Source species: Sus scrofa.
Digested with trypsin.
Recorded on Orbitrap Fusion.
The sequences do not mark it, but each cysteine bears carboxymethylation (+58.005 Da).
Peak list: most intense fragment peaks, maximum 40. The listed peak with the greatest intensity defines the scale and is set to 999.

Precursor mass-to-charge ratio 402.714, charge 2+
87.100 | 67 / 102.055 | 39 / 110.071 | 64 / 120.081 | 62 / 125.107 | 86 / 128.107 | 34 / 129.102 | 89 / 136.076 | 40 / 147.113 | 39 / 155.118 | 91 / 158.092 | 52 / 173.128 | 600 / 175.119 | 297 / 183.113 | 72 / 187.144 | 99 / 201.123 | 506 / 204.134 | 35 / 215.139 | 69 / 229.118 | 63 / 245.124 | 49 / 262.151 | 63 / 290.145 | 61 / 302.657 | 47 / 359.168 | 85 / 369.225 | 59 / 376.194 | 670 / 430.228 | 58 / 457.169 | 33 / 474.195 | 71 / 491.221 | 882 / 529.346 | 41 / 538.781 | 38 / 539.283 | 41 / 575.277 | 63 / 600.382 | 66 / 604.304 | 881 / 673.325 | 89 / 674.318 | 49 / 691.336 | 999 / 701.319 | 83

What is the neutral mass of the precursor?
803.413 Da, calculated as (m/z − 1.00728) × 2.

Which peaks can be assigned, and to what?
175.12: y1, 262.15: y2, 376.19: y3, 491.22: y4, 604.30: y5, 302.66: y5(2+), 691.34: y6, 201.12: b2, 158.09: y1-NH3, 245.12: y2-NH3, 359.17: y3-NH3, 474.20: y4-NH3, 673.33: y6-H2O, 183.11: b2-H2O, 173.13: a2, 229.12: internal ID

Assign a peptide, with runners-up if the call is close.
1. LSIDNSR, firm, 99%

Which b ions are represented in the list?
b2.